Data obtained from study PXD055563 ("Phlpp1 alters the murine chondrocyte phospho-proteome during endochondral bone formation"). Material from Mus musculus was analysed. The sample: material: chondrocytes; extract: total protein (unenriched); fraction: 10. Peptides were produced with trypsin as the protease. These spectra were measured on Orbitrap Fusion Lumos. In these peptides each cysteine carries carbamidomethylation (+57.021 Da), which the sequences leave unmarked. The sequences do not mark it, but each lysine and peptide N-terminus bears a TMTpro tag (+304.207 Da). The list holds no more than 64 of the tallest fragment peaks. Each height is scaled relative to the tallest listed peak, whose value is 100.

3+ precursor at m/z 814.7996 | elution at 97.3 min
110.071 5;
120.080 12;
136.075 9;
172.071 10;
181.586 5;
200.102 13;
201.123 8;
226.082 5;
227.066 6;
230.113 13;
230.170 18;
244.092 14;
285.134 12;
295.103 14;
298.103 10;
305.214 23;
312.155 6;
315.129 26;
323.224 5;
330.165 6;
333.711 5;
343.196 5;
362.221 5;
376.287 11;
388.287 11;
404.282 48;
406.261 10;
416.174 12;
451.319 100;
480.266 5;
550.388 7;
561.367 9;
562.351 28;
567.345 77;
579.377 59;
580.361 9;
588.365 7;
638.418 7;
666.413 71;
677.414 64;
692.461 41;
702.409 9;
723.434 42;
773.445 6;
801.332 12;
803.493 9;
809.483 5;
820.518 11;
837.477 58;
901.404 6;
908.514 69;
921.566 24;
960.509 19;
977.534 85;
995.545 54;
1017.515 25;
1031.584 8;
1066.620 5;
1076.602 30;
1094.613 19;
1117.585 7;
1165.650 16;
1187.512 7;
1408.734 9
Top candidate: VYVGNASVAQDITQLQK, probability 0.99
Modifications: only the fixed ones | Theoretical neutral mass: 2441.3775 Da | Error: -0.2 ppm | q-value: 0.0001 | Protein match: Dual specificity protein phosphatase 3 (Dusp3, Q9D7X3) | Protein positions: 37-53 | Taxon: Mus musculus | Observed mass: 2441.377 Da | Stretches of unproven order: Q10-D11
Matched peaks: y1 451.319 | b7-H2O 977.534 | b2 567.345 | b3 666.413 | b6 908.514 | y2 579.377 | b5 837.477 | b7 995.545 | b1 404.282 | b4 723.434 | y3 692.461 | b8-H2O 1076.602 | y2-NH3 562.351 | AQD internal 315.129 | y5 921.566 | cleaved tag 305.214 | b8 1094.613 | b9 1165.650 | QD internal 244.092 | AQ internal 200.102 | TQ internal 230.113 | y4 820.518 | a1 376.287 | GN internal 172.071 | y4-NH3 803.493 | imm Y 136.075 | y2-H2O 561.367 | b11 1408.734 | a3 638.418 | DIT-H2O internal 312.155 | DIT internal 330.165 | a5 809.483 | a8 1066.620 | ITQ internal 343.196